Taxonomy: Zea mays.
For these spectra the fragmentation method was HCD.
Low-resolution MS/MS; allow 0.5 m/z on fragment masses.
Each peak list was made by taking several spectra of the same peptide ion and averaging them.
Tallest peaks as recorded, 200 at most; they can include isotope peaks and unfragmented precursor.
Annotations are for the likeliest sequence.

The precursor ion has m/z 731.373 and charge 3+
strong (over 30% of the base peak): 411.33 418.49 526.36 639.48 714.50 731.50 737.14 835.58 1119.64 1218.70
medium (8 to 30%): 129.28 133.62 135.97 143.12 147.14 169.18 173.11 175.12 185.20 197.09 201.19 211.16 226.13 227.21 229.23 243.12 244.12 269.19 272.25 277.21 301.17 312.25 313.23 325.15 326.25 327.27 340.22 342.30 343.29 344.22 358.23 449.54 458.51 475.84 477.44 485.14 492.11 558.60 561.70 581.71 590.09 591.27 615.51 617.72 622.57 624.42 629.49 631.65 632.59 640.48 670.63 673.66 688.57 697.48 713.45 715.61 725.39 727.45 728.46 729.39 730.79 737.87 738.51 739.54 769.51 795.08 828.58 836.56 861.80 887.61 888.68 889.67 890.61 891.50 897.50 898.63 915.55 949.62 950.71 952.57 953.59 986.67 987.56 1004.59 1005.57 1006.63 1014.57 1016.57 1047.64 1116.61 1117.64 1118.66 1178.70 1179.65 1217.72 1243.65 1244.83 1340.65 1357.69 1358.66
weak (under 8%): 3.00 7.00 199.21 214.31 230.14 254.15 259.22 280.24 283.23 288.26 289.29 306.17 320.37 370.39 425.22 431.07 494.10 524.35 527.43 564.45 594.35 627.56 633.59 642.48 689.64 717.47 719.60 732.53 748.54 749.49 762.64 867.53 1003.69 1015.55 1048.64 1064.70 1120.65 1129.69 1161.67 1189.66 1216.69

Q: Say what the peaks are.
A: {"835.58": "y7+", "639.48": "y5+", "526.36": "y4+", "418.49": "y7++", "714.50": "b6+", "411.33": "y3+", "738.51": "y6+", "1243.65": "b11+", "836.56": "y7+ iso1", "915.55": "b8+", "175.12": "y1+", "1357.69": "b12+", "1014.57": "b9+", "828.58": "b7+", "312.25": "y2+", "640.48": "y5+ iso1", "897.50": "b8-H2O+", "1244.83": "b11+ iso1", "1178.70": "y10+", "201.19": "b2+", "1358.66": "b12+ iso1", "715.61": "b6+ iso1", "590.09": "y10++", "739.54": "y6+ iso1", "1179.65": "y10+ iso1", "949.62": "y8+", "898.63": "b8-H2O+ iso1", "622.57": "b11++", "527.43": "y4+ iso1", "1015.55": "b9+ iso1", "1064.70": "y9+"}

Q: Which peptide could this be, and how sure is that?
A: SIEREVNSVNDNPVIDVHR
Chance of being right: 99%
Close rivals: none